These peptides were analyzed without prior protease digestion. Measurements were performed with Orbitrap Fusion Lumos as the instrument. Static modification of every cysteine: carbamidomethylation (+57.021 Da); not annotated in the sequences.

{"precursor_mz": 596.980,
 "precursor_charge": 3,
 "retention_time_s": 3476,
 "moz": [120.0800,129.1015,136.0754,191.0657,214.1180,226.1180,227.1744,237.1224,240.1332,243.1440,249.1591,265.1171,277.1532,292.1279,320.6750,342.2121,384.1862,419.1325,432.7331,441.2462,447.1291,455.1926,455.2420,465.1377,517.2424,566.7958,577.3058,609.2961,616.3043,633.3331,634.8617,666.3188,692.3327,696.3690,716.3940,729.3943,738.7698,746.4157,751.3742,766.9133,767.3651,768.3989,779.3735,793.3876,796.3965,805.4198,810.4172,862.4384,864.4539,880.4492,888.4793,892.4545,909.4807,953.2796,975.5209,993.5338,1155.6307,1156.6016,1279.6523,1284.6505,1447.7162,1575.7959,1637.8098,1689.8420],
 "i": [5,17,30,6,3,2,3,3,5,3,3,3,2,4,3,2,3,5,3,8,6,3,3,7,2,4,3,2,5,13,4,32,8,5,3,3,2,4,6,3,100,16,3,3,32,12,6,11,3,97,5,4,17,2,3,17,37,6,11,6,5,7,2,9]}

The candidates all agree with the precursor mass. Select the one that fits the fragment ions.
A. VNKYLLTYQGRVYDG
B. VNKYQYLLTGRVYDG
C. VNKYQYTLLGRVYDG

B fits best. Totals of matched b and y ions: 9 for A, 17 for B and 13 for C.

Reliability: near certain
Annotation: [(136.0754, "Y immonium"), (191.0657, "y2"), (214.1180, "b2"), (227.1744, "int. LL"), (243.1440, "int. NK"), (249.1591, "int. YL-CO"), (277.1532, "int. YL"), (292.1279, "int. YQ"), (342.2121, "b3"), (384.1862, "y7(2+)"), (455.1926, "int. YQY"), (455.2420, "b7(2+)"), (609.2961, "y5"), (616.3043, "b5-NH3"), (633.3331, "b5"), (666.3188, "y6"), (767.3651, "y7"), (768.3989, "a6"), (779.3735, "b6-NH3"), (796.3965, "b6"), (862.4384, "y8-H2O"), (880.4492, "y8"), (892.4545, "b7-NH3"), (909.4807, "b7"), (975.5209, "y9-H2O"), (993.5338, "y9"), (1156.6016, "y10"), (1284.6505, "y11"), (1447.7162, "y12"), (1689.8420, "y14")]